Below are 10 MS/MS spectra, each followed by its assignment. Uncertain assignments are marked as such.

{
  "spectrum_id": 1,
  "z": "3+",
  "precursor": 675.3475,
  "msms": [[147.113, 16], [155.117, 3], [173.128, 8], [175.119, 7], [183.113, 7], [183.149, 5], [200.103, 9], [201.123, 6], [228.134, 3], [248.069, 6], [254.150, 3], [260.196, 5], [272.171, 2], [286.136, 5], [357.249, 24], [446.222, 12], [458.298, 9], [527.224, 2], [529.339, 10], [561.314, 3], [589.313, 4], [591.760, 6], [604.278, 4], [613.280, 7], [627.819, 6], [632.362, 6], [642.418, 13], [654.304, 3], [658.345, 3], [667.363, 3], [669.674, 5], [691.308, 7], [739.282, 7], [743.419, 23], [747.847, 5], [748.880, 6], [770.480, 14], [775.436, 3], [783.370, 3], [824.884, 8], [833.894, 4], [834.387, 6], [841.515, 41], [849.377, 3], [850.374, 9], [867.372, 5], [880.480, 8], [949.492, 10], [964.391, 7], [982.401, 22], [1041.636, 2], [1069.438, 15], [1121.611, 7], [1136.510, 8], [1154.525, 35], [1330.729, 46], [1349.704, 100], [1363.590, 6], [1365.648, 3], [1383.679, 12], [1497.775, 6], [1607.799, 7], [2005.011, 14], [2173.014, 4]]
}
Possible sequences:
  SC[Carbamidomethyl]YRGDKDSIAQIATPIK via the M+1 peak	high
Bonds covered: 13 of 17 | Protein's organism: Nematostella vectensis
Peak identities: {"841.515": "y(8)", "357.249": "y(3)", "982.401": "b(8)", "147.113": "y(1)", "1069.438": "b(9)", "770.480": "y(7)", "642.418": "y(6)", "529.339": "y(5)", "850.374": "b(7)-H2O iso1", "458.298": "y(4)", "824.884": "b(15)-H2O 2+", "691.308": "b(12) 2+", "964.391": "b(8)-H2O", "739.282": "b(6)", "1363.590": "b(12)-H2O", "591.760": "b(10) 2+", "248.069": "b(2)", "867.372": "b(7)", "747.847": "b(13) 2+", "260.196": "y(2)", "833.894": "b(15) 2+", "783.370": "b(14) 2+", "849.377": "b(7)-H2O", "1041.636": "y(10)"}

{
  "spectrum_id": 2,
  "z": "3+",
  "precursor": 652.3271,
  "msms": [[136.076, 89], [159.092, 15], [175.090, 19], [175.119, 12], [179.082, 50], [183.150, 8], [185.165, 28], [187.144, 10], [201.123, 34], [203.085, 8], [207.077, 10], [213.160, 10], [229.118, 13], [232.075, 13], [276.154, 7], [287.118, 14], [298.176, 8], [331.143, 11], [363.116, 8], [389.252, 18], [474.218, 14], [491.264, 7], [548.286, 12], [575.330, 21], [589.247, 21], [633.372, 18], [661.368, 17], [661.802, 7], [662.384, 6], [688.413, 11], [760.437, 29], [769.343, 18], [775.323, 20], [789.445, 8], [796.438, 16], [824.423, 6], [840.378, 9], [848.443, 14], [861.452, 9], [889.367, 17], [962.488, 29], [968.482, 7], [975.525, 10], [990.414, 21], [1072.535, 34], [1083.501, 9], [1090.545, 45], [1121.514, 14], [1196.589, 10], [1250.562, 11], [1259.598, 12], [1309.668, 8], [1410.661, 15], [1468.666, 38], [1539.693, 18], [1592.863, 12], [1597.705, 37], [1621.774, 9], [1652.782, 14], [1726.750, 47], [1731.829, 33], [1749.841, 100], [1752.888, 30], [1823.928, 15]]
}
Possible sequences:
  MAC[Carbamidomethyl]AVLLLDKAPTFHHM	fairly high
Bonds covered: 10 of 16 | Protein's organism: Nematostella vectensis | Cleavage: one end was not made by the enzyme
Peak identities: {"1752.888": "y(15)", "175.090": "a(2)", "769.343": "y(6)", "1823.928": "y(16)", "287.118": "y(2)", "1592.863": "y(14)", "1196.589": "y(10)", "840.378": "y(7)", "1083.501": "y(9)", "363.116": "b(3)", "203.085": "b(2)", "1309.668": "y(11)", "968.482": "y(8)"}

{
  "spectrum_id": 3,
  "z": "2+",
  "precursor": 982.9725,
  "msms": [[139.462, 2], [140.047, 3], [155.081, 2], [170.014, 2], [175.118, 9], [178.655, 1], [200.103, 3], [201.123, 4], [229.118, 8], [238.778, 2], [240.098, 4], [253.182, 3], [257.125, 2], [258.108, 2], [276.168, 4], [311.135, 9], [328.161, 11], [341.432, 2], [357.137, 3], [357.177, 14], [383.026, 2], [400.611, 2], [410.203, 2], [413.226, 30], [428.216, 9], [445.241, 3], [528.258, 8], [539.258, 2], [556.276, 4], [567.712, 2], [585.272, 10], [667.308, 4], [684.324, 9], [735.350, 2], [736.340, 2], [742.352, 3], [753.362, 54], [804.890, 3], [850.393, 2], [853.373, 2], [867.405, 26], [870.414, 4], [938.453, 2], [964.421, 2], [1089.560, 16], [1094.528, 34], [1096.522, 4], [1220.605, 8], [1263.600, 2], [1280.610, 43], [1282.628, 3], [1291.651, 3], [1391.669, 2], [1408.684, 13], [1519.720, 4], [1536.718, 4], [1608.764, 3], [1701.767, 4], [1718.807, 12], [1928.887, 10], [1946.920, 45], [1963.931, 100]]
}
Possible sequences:
  VEQAQQWLNNPAGDHTR via the M+1 peak	high
Bonds covered: 13 of 16 | Protein's organism: Nematostella vectensis
Peak identities: {"1963.931": "parent", "753.362": "y(7)", "1280.610": "y(11)", "1094.528": "y(10)", "413.226": "y(3)", "867.405": "y(8)", "357.177": "b(3)", "1408.684": "y(12)", "1718.807": "y(15)-NH3", "328.161": "internal QAQ", "585.272": "y(5)", "684.324": "b(6)", "175.118": "y(1)", "428.216": "b(4)", "229.118": "b(2)", "528.258": "y(4)", "240.098": "internal EQ-H2O", "870.414": "b(7)", "1519.720": "y(13)-NH3", "276.168": "y(2)", "667.308": "b(6)-NH3", "1536.718": "y(13)", "201.123": "a(2)", "556.276": "b(5)", "200.103": "internal QA", "1263.600": "y(11)-NH3", "1391.669": "y(12)-NH3", "539.258": "y(10)-NH3 2+", "850.393": "y(8)-NH3", "964.421": "y(9)-NH3", "735.350": "y(7)-H2O", "410.203": "b(4)-H2O", "257.125": "internal QQ", "736.340": "y(7)-NH3", "853.373": "b(7)-NH3", "258.108": "internal EQ"}

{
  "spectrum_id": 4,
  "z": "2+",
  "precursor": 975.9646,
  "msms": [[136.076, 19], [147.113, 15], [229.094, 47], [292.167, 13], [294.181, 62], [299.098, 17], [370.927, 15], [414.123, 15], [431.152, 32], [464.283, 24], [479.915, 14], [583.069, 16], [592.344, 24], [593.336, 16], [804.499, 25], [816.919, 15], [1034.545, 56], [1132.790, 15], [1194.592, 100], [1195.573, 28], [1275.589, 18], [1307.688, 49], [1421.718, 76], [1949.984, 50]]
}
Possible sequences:
  NNSDVNLC[Carbamidomethyl]N[Deamidated]DLVQAVFK	fairly high
Bonds covered: 11 of 16 | Protein's organism: Nematostella vectensis
Peak identities: {"1194.592": "y(10)", "1421.718": "y(12)", "294.181": "y(2)", "1034.545": "y(9)", "1307.688": "y(11)", "229.094": "b(2)", "431.152": "b(4)", "804.499": "y(7)", "464.283": "y(4)", "592.344": "y(5)", "299.098": "b(3)-NH3", "414.123": "b(4)-NH3", "147.113": "y(1)"}

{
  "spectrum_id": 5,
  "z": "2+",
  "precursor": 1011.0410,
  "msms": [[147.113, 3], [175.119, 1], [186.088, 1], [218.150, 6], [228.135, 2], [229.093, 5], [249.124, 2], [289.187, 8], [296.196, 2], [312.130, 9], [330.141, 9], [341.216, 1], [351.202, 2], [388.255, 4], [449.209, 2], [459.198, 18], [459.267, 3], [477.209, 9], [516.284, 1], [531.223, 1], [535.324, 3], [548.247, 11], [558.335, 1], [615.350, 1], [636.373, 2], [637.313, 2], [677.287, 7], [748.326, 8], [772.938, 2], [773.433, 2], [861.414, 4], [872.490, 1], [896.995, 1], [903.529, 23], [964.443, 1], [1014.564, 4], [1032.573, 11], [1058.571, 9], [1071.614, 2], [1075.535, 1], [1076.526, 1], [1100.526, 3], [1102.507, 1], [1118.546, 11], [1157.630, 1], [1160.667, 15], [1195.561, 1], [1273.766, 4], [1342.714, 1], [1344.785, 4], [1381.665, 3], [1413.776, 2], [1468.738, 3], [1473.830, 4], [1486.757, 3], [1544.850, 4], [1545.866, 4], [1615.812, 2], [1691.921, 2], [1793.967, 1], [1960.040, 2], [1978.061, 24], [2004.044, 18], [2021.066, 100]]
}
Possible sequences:
  [Carbamyl]-GQTFAEALKEPGLTFVAAK	fairly high
Bonds covered: 15 of 18 | Protein's organism: Nematostella vectensis
Peak identities: {"2021.066": "parent", "903.529": "y(9)", "459.198": "b(4)-H2O", "1160.667": "y(11)", "1032.573": "y(10)", "1118.546": "b(10)", "548.247": "b(5)", "312.130": "b(3)-H2O", "477.209": "b(4)", "330.141": "b(3)", "289.187": "y(3)", "748.326": "b(7)", "677.287": "b(6)", "218.150": "y(2)", "229.093": "b(2)", "1344.785": "y(13)", "388.255": "y(4)", "1473.830": "y(14)", "1014.564": "y(10)-H2O", "861.414": "b(8)", "147.113": "y(1)", "1486.757": "b(14)", "535.324": "y(5)", "1468.738": "b(14)-H2O", "1615.812": "b(15)-H2O", "636.373": "y(6)", "773.433": "y(15) 2+ iso1", "772.938": "y(15) 2+", "249.124": "internal TF", "615.350": "internal PGLTFV", "516.284": "internal PGLTF", "896.995": "y(17) 2+", "531.223": "b(5)-NH3"}

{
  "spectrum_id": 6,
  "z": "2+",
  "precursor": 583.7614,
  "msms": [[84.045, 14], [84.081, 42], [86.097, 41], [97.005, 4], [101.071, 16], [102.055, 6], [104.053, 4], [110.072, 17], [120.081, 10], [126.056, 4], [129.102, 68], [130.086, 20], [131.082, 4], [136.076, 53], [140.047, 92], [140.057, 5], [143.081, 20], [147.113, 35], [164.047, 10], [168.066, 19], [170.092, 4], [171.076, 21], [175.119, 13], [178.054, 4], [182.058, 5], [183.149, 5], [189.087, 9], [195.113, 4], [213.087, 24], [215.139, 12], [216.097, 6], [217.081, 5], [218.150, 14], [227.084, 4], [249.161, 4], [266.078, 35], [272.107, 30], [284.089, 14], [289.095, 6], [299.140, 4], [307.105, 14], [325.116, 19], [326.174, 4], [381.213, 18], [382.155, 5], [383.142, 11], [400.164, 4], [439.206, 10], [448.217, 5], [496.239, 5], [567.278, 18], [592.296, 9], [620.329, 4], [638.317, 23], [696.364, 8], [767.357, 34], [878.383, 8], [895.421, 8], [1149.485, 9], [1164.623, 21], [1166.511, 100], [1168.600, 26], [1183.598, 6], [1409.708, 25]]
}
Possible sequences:
  C[Pyro-carbamidomethyl]KQEAADYAK	medium
Peak identities: {"1166.511": "parent", "129.102": "y(1)-H2O", "136.076": "Imm-Y", "84.081": "Imm-K-NH3", "147.113": "y(1)", "767.357": "y(7)", "272.107": "b(2)", "638.317": "y(6)", "130.086": "y(1)-NH3", "567.278": "y(5)", "381.213": "y(3)", "101.071": "Imm-Q", "218.150": "y(2)", "84.045": "Imm-E-H2O", "383.142": "b(3)-NH3", "439.206": "y(8)-H2O 2+", "895.421": "y(8)", "878.383": "y(8)-NH3", "102.055": "Imm-E", "382.155": "b(3)-H2O", "496.239": "y(4)", "448.217": "y(8) 2+", "400.164": "b(3)"}

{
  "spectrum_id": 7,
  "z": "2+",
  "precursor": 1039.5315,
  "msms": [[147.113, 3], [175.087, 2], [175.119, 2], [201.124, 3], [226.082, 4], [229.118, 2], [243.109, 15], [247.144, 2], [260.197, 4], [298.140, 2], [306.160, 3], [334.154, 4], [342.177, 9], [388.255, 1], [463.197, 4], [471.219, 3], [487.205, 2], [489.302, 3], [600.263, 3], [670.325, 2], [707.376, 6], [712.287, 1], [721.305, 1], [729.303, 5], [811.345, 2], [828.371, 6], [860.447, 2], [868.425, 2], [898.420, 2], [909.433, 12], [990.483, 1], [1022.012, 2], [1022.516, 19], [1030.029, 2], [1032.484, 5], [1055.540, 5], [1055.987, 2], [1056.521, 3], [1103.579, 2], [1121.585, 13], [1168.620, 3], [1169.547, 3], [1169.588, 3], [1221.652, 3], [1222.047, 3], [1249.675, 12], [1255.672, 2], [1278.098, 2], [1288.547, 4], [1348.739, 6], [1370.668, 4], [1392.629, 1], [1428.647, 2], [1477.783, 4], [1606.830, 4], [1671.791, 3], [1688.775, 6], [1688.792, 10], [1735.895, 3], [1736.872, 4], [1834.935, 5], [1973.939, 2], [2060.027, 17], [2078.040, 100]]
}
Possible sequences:
  NQVEEEVKVLSDSMTQLK via the M+1 peak	high
Bonds covered: 14 of 17 | Protein's organism: Nematostella vectensis
Peak identities: {"1022.516": "y(9)", "243.109": "b(2)", "1121.585": "y(10)", "1249.675": "y(11)", "909.433": "y(8)", "342.177": "b(3)", "828.371": "b(7)", "1348.739": "y(12)", "707.376": "y(6)", "1055.540": "b(9)", "1834.935": "y(16)", "729.303": "b(6)", "1370.668": "b(12)", "260.197": "y(2)", "1477.783": "y(13)", "1606.830": "y(14)", "226.082": "b(2)-NH3", "471.219": "b(4)", "489.302": "y(4)", "1168.620": "b(10)", "201.124": "internal LS", "147.113": "y(1)", "600.263": "b(5)", "1671.791": "b(15)-H2O", "487.205": "internal VEEE", "1030.029": "parent-H2O 2+", "229.118": "internal VE", "1103.579": "y(10)-H2O", "811.345": "b(7)-NH3", "388.255": "y(3)"}

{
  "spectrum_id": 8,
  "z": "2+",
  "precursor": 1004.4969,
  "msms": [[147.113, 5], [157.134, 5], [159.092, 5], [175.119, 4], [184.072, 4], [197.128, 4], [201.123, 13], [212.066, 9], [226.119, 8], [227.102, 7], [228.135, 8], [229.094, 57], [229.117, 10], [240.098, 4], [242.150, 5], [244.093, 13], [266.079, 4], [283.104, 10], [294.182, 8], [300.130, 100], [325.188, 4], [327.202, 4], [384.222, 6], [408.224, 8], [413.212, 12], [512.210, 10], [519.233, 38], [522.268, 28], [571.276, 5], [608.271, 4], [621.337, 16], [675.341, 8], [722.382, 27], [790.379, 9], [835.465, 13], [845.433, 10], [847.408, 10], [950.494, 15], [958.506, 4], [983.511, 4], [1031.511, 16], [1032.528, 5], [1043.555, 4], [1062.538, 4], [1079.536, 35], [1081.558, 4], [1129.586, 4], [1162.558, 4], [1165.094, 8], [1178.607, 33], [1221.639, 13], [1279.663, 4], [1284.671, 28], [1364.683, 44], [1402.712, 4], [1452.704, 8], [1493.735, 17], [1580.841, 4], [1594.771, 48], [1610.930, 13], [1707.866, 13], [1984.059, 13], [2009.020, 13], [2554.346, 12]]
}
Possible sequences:
  NNAITEWVEDITVNNFK via the M+1 peak	high
Bonds covered: 15 of 16 | Protein's organism: Nematostella vectensis
Peak identities: {"300.130": "b(3)", "229.094": "b(2)", "1594.771": "y(13)", "1364.683": "y(11)", "1079.536": "y(9)", "1178.607": "y(10)", "522.268": "y(4)", "722.382": "y(6)", "1493.735": "y(12)", "621.337": "y(5)", "950.494": "y(8)", "201.123": "internal TV", "1707.866": "y(14)", "835.465": "y(7)", "413.212": "b(4)", "845.433": "y(14)-H2O 2+", "283.104": "b(3)-NH3", "229.117": "internal VE", "212.066": "b(2)-NH3", "294.182": "y(2)", "408.224": "y(3)", "159.092": "Imm-W", "147.113": "y(1)"}

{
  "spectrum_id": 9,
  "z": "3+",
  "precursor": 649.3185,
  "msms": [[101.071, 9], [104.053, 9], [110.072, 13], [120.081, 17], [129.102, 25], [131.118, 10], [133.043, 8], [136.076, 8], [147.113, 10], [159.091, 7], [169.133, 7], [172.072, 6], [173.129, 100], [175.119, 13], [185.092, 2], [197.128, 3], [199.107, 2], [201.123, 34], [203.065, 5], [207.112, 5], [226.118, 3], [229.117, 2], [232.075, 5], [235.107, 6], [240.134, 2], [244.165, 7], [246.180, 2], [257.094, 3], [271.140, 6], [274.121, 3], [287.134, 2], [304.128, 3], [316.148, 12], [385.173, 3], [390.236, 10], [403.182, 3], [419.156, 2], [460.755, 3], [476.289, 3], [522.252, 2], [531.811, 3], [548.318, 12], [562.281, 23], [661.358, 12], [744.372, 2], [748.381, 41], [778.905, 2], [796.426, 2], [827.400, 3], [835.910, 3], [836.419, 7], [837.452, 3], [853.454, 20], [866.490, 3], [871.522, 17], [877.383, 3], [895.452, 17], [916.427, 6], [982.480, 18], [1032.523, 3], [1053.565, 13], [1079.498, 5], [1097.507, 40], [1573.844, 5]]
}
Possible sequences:
  IC[Carbamidomethyl]N[Deamidated]SC[Carbamidomethyl]QKSLGFTPYLR via the M+1 peak	medium
  IC[Carbamidomethyl]NSC[Carbamidomethyl]QKSLGFTPYLR via the M+2 peak	very low
Peak identities under the best match: {"853.454": "y(7)", "120.081": "Imm-F", "1053.565": "y(9)", "175.119": "y(1)", "548.318": "y(4)", "101.071": "Imm-Q", "136.076": "Imm-Y", "133.043": "Imm-C(cam)", "836.419": "y(14) 2+", "916.427": "y(15) 2+", "274.121": "b(2)", "877.383": "b(15)-NH3 2+", "827.400": "y(14)-H2O 2+", "778.905": "y(13) 2+", "796.426": "y(6)"}

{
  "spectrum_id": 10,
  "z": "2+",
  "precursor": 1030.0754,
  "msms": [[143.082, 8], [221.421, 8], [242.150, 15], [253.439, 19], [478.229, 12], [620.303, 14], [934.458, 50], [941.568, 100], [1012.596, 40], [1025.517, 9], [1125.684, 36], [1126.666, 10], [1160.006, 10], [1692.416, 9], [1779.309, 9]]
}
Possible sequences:
  [Carbamyl]-VVSQYSNLLAPISVDAVLK	low
Peak identities: {"941.568": "y(9)", "934.458": "b(8)", "1012.596": "y(10)", "1125.684": "y(11)", "242.150": "b(2)", "620.303": "b(5)", "478.229": "internal VSQY", "143.082": "b(1)"}

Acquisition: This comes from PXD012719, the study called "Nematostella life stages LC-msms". Sample: Nematostella vectensis. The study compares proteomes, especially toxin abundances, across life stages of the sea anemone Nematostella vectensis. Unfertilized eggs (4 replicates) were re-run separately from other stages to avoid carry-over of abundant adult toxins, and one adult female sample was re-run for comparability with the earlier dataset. The digesting enzyme was trypsin. Note that the instrument was Q Exactive. The peak lists were processed by MaxQuant, which moves fragments of known charge to their 1+ m/z.